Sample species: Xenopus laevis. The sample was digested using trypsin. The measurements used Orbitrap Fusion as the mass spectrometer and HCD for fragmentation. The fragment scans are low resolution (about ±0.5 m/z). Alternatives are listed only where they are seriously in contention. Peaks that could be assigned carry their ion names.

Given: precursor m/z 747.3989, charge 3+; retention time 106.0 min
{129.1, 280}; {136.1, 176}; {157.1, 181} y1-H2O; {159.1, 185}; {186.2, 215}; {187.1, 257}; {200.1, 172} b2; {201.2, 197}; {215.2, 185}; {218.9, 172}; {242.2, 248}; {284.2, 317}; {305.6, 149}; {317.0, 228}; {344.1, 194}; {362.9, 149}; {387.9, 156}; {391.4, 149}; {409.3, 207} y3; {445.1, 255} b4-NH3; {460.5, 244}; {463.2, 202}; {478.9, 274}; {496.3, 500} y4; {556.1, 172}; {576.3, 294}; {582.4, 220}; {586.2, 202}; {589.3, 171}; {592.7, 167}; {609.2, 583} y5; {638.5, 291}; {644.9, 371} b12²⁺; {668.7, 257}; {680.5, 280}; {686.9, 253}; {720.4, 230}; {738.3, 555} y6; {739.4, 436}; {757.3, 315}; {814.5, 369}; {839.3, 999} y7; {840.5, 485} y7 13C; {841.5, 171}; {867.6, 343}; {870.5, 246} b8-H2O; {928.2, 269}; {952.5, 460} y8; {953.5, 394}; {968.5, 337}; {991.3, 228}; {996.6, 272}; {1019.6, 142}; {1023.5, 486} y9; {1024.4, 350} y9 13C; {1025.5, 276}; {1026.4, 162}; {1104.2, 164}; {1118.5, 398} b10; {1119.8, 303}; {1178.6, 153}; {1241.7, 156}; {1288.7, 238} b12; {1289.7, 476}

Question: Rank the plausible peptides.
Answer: AKDFSIILDDVAITELSFSR (very strong)

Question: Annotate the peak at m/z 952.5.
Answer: What appears at m/z 952.5 is y8, namely the last 8 residues (ITELSFSR), charge 1+.

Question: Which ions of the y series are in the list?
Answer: y3, y4, y5, y6, y7, y8 and y9.

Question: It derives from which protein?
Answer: Prohibitin (XELAEV_18034350mg, A0A974CEY7), residues 218 to 237; number of other genes with the same peptide: 1.